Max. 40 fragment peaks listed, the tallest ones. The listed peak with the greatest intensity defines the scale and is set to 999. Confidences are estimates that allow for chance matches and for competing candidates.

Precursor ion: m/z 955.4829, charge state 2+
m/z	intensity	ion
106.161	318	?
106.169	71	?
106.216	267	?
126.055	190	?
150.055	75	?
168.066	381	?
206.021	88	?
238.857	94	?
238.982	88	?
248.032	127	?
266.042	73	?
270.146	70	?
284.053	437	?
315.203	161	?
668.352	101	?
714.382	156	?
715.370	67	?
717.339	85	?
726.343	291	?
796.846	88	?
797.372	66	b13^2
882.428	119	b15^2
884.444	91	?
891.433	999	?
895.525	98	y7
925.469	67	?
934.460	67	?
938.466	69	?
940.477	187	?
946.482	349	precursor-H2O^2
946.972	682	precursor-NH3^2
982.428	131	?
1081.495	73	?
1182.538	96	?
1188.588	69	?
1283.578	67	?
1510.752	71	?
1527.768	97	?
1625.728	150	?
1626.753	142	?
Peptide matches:
#1 SPLAQMEEERREHVAK, 0.60
Precursor neutral mass: 1908.951 Da

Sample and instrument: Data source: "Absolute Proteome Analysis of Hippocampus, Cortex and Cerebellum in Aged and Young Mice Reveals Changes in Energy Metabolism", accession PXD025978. Species: Mus musculus. Sample details: strain: C57BL/10J; extract: SDS lysate, MED FASP LysC and trypsin digest. The peptides come from proteins digested with trypsin. Recorded with HCD fragmentation (instrument: Q Exactive HF).